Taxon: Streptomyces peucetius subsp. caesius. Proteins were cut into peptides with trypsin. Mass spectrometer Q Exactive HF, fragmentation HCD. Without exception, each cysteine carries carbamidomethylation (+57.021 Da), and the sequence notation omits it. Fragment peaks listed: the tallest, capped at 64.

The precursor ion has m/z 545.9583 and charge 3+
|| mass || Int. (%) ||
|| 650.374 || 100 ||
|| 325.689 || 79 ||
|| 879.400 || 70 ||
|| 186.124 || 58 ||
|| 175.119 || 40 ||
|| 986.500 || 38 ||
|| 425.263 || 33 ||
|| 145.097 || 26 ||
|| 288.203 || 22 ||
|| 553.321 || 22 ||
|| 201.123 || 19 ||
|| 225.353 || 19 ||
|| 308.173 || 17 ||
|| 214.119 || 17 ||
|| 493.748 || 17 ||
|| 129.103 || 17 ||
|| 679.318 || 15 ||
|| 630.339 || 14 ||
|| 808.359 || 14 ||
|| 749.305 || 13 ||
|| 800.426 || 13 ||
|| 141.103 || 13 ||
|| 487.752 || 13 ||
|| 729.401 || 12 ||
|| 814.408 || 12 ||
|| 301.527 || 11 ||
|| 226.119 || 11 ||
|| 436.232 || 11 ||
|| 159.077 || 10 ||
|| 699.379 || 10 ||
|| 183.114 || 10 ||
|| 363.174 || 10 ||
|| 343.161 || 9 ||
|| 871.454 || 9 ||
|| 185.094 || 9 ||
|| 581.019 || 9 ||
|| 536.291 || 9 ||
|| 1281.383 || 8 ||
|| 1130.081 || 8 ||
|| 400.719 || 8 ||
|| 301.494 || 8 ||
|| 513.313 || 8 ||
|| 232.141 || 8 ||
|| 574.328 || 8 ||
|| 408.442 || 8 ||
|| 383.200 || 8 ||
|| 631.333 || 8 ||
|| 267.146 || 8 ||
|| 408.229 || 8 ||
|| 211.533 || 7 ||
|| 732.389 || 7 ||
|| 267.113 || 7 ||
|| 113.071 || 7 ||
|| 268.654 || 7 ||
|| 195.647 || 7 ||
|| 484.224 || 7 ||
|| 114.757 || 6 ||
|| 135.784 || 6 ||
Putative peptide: TADRLKDADPQHLR (99%)
PTMs: none
Formula: C68H114N24O23
Calculated mass: 1634.8489 Da
Share of listed intensity explained: 48%
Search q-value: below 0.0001
Source protein: Phosphoenolpyruvate carboxylase (ppc, A0ABY6I6E5)
Residues: 107-120
Taxon: Streptomyces peucetius
Observed mass: 1634.853 Da
Ions assigned:
m/z 145.097: a2
m/z 175.119: y1
m/z 226.119: int PQ
m/z 268.654: y4-NH3++
m/z 288.203: y2
m/z 325.689: y5++
m/z 383.200: y6++
m/z 400.719: b7++
m/z 408.229: y3-NH3
m/z 425.263: y3
m/z 436.232: b8++
m/z 493.748: b9++
m/z 513.313: int DRLK
m/z 536.291: y4-NH3
m/z 553.321: y4
m/z 650.374: y5
m/z 732.389: y12++
m/z 800.426: b7
m/z 871.454: b8
m/z 986.500: b9